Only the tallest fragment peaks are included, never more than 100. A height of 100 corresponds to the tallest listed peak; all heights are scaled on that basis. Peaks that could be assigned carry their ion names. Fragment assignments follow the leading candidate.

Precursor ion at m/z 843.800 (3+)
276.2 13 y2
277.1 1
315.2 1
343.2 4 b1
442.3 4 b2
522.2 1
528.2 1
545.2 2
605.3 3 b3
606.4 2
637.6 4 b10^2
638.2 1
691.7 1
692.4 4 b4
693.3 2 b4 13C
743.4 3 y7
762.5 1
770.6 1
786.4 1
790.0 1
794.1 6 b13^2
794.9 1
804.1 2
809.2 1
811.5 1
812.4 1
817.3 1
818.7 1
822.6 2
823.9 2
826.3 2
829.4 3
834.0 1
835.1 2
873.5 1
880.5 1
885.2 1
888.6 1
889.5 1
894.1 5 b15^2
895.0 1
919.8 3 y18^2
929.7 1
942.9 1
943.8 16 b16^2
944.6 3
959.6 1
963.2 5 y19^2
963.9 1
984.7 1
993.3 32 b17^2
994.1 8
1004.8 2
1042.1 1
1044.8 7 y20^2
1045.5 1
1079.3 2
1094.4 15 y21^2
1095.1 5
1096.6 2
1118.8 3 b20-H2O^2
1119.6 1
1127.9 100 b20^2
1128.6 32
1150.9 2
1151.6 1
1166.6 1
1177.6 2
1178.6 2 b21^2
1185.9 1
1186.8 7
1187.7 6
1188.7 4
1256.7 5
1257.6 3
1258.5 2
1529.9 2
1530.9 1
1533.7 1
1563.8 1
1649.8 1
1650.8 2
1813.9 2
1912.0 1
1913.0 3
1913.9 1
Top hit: [+229.1629]-IVYSPVAGTRPSESIVVPGN[+0.9840]TR (98%)
Formula: C109[13C]4H186N29[15N]O35
Calculated mass: 2528.3801 Da
Bond coverage: 11 of 21
Species: Mus musculus
Observed mass: 2528.378 Da
Order taken from the database: P5-R10, P11-E13, S14-I15, P18-N20

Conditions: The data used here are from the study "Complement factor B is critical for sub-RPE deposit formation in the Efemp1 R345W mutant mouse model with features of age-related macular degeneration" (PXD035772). Material from Mus musculus was analysed. Protein digestion was performed with trypsin. Instrument used: Orbitrap Fusion Lumos. Fragmentation used: CID. Fragment m/z values are accurate only to about 0.5.